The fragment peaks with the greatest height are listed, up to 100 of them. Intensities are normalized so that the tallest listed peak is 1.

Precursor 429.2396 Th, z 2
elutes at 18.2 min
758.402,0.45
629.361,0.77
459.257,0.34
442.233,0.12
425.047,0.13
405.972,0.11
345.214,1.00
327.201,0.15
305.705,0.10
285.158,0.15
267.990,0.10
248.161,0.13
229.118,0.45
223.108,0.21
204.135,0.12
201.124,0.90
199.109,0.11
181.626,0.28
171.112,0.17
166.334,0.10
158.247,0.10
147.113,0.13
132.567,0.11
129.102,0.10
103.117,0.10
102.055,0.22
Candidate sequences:
1) VEAVNPTK 99%
Modified residues: none
Chemical formula: C37H64N10O13
Mass error: -0.9 ppm
Share of listed intensity explained: 78%
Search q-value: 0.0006
Precursor neutral mass: 856.465 Da
Fragment assignments:
E immonium	102.055
y1-H2O	129.102
y1	147.113
internal AV	171.112
internal PT	199.109
a2	201.124
b2	229.118
y2	248.161
internal AVN	285.158
y3-H2O	327.201
y3	345.214
y4-NH3	442.233
y4	459.257
y6	629.361
y7	758.402

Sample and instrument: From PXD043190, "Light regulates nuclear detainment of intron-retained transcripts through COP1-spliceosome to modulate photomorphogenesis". Organism of origin: Arabidopsis thaliana. Digested with trypsin. Mass spectrometer: Orbitrap Fusion. Fragmentation method: HCD.